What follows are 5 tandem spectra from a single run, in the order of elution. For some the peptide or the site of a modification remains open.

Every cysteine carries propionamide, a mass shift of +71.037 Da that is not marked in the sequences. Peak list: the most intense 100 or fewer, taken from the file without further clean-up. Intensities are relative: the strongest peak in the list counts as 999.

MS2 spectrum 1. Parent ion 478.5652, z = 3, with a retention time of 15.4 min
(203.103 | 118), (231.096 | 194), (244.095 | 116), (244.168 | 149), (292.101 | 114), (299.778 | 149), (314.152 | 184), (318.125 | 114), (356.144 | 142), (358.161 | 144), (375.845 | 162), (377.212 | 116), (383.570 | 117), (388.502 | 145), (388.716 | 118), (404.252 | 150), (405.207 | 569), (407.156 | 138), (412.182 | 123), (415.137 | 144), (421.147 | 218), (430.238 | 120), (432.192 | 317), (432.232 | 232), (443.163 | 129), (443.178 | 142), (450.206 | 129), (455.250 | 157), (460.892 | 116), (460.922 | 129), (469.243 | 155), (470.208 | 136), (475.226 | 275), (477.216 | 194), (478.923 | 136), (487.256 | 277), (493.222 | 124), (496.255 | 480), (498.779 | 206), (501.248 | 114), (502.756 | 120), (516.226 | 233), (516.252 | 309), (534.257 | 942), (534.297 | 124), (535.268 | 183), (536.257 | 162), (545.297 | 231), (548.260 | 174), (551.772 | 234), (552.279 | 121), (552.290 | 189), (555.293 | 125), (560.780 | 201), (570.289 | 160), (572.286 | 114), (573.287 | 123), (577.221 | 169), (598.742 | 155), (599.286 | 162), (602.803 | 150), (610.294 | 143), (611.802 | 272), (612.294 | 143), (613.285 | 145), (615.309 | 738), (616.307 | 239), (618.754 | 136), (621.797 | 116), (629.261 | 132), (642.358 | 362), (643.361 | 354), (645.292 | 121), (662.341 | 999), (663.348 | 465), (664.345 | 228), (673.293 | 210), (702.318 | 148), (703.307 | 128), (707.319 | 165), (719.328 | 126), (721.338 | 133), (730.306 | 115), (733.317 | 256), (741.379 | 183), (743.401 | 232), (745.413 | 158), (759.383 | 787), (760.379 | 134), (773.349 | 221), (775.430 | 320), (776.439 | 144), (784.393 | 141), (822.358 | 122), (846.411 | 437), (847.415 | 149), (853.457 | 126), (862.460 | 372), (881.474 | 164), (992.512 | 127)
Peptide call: no reliable match

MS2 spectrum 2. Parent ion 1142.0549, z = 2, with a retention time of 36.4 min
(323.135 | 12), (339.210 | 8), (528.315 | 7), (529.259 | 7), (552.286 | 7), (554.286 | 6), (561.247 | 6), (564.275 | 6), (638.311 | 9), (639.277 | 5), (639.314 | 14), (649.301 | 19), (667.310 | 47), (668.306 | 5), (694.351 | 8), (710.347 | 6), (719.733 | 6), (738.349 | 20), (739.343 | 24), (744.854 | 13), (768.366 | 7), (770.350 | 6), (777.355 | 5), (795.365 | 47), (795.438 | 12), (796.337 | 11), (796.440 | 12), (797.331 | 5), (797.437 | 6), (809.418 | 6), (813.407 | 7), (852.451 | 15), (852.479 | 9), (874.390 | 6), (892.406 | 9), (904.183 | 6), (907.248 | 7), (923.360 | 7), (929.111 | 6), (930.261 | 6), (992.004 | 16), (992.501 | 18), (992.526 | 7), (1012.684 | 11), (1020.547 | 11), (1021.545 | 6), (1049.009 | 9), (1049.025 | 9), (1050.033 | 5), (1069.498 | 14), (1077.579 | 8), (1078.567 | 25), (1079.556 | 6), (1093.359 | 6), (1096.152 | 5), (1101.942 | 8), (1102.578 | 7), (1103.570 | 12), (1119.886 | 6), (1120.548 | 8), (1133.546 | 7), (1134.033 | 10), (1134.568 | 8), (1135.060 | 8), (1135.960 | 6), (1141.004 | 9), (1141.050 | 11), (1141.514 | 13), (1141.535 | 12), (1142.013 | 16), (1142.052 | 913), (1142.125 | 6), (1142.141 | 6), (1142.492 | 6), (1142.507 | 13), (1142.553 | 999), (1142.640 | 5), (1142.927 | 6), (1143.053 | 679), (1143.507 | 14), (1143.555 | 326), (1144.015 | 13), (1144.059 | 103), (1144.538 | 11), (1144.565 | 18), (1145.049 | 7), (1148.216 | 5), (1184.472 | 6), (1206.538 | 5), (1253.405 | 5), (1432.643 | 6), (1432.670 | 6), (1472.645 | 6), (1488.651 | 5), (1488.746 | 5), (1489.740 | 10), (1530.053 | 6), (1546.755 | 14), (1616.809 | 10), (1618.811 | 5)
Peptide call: GEGGPP(ox)GVAGPP(ox)GGSGPAGPP(ox)GPQGVK
Certainty: 35%
Other candidates: none
Identified fragments:
y5	528.315
a8	639.314
b8-H2O	649.301
b8	667.310
a9	710.347
b9	738.349
b10-H2O	777.355
b10	795.365
y8	795.438
y8 isotope	796.440
y8 2nd isotope	797.437
y9	852.451
b11	892.406
y23++	992.004
y23++ isotope	992.501
y11	1020.547
y11 isotope	1021.545
y25++	1049.025
y12	1077.579
p-NH3++	1133.546
p++	1142.052
b15	1206.538
y17	1488.746
y19	1616.809

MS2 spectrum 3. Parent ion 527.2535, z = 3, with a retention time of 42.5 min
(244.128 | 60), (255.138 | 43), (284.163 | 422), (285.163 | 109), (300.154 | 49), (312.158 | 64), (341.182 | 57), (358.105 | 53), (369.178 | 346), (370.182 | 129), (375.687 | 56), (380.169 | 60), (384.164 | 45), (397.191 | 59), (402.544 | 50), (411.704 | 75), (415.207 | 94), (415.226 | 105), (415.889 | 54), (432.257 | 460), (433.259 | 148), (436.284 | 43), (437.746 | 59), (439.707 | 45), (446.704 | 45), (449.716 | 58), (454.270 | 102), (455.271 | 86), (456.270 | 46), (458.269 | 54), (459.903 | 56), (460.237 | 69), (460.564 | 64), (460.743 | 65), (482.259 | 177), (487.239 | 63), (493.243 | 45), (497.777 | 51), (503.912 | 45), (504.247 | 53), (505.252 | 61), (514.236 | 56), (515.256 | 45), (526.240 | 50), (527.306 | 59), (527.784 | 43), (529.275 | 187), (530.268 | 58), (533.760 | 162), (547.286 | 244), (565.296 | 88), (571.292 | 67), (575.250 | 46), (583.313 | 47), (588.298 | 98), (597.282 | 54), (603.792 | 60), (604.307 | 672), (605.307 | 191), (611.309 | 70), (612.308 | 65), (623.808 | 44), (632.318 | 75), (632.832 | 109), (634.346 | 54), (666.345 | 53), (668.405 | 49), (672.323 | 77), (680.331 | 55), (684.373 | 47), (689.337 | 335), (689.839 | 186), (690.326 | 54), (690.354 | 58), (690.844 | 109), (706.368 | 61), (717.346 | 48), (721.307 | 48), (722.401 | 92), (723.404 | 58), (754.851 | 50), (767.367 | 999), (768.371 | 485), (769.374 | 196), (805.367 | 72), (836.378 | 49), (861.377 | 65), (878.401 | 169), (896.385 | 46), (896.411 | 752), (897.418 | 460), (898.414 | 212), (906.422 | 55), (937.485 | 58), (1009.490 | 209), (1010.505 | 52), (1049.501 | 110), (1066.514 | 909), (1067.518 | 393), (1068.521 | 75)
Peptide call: AMDT(-h2o)LGIEYGDKER
Certainty: 50%
Other candidates: AMD(-h2o)TLGIEYGDKER - 35%
The peaks do not settle the modification site.
Identified fragments under the best match:
internal DK	244.128
internal GIE	300.154
internal DT(-h2o)L	312.158
internal DT(-h2o)LG	369.178
internal DT(-h2o)LG isotope	370.182
y3-NH3	415.226
y3	432.257
y3 isotope	433.259
y7-H2O++	439.707
y8++	505.252
b5	514.236
y4-H2O	529.275
y9++	533.760
y4	547.286
y5	604.307
y5 isotope	605.307
y12-H2O++	680.331
y12++	689.337
y12++ isotope	689.839
y13++	754.851
y6	767.367
y6 isotope	768.371
y6 2nd isotope	769.374
y7-H2O	878.401
y7	896.411
y7 isotope	897.418
y7 2nd isotope	898.414
y8	1009.490
y9-NH3	1049.501
y9	1066.514
y9 isotope	1067.518
y9 2nd isotope	1068.521

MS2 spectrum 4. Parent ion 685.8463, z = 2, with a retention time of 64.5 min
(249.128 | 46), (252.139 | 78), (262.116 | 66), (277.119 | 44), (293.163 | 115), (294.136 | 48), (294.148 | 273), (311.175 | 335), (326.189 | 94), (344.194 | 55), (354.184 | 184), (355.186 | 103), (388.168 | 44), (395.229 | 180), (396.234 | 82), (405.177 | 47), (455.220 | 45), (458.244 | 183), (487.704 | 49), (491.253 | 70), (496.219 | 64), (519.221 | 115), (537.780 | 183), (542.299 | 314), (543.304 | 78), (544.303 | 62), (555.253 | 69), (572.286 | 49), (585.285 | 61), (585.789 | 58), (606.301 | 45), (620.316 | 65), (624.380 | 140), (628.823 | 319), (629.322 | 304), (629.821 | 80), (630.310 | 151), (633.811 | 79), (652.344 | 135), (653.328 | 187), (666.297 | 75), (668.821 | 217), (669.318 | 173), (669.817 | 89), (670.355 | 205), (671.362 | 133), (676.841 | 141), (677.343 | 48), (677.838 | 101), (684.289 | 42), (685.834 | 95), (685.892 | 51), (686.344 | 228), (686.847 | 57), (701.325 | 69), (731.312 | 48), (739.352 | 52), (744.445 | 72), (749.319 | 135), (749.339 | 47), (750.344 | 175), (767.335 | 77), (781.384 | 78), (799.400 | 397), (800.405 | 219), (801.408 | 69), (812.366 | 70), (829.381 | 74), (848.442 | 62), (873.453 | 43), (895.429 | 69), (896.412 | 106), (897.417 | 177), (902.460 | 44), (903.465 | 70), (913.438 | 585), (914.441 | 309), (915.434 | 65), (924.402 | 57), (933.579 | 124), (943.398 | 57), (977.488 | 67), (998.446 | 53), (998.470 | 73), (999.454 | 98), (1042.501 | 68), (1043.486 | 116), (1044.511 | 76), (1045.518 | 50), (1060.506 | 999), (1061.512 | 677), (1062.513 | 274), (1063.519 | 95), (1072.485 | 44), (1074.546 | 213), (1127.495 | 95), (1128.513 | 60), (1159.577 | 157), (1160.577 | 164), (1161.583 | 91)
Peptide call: NPVFNEQFTFK
Certainty: 99%
Other candidates: none
Modified residues: none
Cleavages seen: 8 of 10
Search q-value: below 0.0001
Peptide ends: one end was not made by the enzyme
Identified fragments:
internal FN	262.116
b3-H2O	293.163
b3-NH3	294.148
b3	311.175
y3	395.229
y3 isotope	396.234
internal EQF	405.177
b4	458.244
internal FNEQ	519.221
y4	542.299
y4 isotope	543.304
b5-NH3	555.253
b5	572.286
y10-NH3++	620.316
y10++	628.823
y10++ isotope	629.322
y10++ 2nd isotope	629.821
y5-H2O	652.344
y5-NH3	653.328
y5	670.355
y5 isotope	671.362
p-H2O++	676.841
p-H2O++ isotope	677.343
b6	701.325
y6-H2O	781.384
y6	799.400
y6 isotope	800.405
y6 2nd isotope	801.408
b7-NH3	812.366
b7	829.381
y7-H2O	895.429
y7-NH3	896.412
y7	913.438
y7 isotope	914.441
y8-H2O	1042.501
y8-NH3	1043.486
y8	1060.506
y8 isotope	1061.512
y8 2nd isotope	1062.513
y8 3rd isotope	1063.519
y9	1159.577
y9 isotope	1160.577
y9 2nd isotope	1161.583

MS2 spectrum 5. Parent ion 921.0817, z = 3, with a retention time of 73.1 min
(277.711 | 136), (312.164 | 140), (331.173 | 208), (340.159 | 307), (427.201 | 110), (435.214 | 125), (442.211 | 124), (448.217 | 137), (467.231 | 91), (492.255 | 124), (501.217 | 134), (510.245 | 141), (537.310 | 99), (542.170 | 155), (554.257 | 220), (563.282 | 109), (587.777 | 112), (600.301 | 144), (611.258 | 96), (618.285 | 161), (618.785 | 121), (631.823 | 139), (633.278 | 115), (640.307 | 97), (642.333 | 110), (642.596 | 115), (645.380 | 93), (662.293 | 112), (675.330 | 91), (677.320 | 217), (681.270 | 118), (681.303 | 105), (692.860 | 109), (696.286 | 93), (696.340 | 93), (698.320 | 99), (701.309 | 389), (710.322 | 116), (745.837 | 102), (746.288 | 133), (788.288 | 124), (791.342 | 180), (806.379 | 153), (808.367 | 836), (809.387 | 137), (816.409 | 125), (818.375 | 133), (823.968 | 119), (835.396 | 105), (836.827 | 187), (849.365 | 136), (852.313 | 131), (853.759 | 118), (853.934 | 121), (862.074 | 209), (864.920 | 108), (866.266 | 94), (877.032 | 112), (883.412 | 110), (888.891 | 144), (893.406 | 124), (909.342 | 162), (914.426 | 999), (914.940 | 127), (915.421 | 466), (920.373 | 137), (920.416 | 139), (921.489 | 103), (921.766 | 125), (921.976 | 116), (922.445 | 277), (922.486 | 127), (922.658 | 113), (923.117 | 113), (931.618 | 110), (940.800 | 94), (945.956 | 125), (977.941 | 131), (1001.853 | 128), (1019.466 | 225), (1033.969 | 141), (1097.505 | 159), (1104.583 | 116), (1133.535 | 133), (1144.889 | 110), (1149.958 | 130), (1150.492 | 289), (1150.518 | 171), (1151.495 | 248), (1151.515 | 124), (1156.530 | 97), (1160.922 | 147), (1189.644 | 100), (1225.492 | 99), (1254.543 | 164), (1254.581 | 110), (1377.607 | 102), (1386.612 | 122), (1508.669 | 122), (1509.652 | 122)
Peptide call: LYQSAGGMPGGMPGGFPGGGAPPSGGASSGPT
Certainty: 90%
Other candidates: none
Modified residues: none
Cleavages seen: 10 of 31
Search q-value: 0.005
Peptide ends: one end was not made by the enzyme
Identified fragments:
internal PGGGA	340.159
b4	492.255
b5	563.282
y8	633.278
b7	677.320
b8-NH3	791.342
b8	808.367
y11	914.426
b11	1019.466
b12	1150.492
b12 isotope	1151.495
y15	1156.530
b16	1508.669

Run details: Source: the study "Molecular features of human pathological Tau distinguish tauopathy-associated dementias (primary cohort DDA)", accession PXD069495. The sample under study is from Homo sapiens. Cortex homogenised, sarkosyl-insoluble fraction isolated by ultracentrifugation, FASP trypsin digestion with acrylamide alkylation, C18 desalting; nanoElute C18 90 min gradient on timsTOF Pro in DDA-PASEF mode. Sample conditions: material: cerebral cortex; clinical group: Alzheimer disease; extract: sarkosyl-insoluble fraction. The digestion used trypsin. Tandem mass spectra were obtained on timsTOF Pro.